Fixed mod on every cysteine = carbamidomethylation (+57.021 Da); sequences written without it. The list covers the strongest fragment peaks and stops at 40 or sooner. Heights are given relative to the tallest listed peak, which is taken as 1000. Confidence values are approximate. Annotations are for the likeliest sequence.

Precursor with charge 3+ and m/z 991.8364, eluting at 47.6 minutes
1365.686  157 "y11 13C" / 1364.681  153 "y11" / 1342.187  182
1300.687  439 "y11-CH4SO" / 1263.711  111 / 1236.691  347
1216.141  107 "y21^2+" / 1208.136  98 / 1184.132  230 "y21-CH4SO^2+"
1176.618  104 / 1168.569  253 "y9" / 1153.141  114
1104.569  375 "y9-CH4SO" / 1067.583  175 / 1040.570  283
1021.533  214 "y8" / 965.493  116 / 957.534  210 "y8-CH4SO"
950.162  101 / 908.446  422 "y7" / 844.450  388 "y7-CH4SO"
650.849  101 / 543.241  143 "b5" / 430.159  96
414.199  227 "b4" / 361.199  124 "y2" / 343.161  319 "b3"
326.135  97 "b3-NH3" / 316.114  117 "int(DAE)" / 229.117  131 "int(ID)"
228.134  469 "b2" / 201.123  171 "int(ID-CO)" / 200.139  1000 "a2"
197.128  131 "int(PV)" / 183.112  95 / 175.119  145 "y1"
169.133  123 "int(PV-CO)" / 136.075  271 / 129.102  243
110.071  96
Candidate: NIDAEPIKVNDKTGNPVM(+15.99)IGMM(+15.99)LVWR
Confidence in the match: toss-up, 55%
Could also be: NIDAEPIKVNDKTGNPVM(+15.99)IGM(+15.99)MLVWR [long shot, 35%]
The doubt is over which residue is modified.

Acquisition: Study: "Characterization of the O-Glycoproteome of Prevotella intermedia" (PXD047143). The sample under study is from Prevotella intermedia ATCC 25611 = DSM 20706. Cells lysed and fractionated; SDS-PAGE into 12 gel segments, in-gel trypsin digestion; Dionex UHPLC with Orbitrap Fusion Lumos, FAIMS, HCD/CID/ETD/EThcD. Recorded for this sample: strain: ATCC 25611. The protease used was trypsin. Run on Orbitrap Fusion Lumos.